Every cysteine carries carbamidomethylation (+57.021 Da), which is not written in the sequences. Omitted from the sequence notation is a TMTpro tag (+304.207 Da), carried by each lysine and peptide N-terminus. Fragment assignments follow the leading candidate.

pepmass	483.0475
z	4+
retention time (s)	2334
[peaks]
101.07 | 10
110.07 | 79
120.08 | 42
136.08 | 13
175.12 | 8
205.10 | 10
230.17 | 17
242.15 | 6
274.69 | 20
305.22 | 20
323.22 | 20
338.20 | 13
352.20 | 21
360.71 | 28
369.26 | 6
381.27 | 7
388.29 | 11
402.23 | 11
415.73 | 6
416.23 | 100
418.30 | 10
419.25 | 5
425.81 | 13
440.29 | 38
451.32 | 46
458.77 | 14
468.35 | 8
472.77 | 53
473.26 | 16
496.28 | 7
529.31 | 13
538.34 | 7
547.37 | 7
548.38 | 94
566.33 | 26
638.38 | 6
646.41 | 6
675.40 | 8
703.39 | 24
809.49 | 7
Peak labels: 416.23 b4++, 548.38 y2+, 110.07 imm(H), 472.77 b5++, 451.32 y1+, 120.08 imm(F), 566.33 b2+, 703.39 b3+, 352.20 b3++, 305.22 cleaved tag, 274.69 y2++, 323.22 y3++, 529.31 b6++, 101.07 imm(Q), 675.40 a3+, 538.34 a2+, 242.15 internal-QL, 419.25 b1+
Possible identities:
- NFHQLLLNPPK, 99%
Mods: only the fixed ones | Precursor error: +6.0 ppm | Matched intensity: 70% | Bonds covered: 9 of 10 | Protein: Serine/threonine-protein phosphatase 6 regulatory subunit 2 (Ppp6r2, Q8R3Q2) | Residues: 314-324 | Taxon: Mus musculus | Precursor neutral mass: 1928.161 Da | Order taken from the database: L7-N8

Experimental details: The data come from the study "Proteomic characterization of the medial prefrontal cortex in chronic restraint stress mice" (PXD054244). Sample from Mus musculus. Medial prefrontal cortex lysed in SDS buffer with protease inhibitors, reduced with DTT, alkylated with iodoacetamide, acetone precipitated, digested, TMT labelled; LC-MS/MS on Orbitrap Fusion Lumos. Recorded for this sample: material: medial prefrontal cortex. Enzymatic digestion was performed using trypsin. Spectrometer: Orbitrap Fusion Lumos.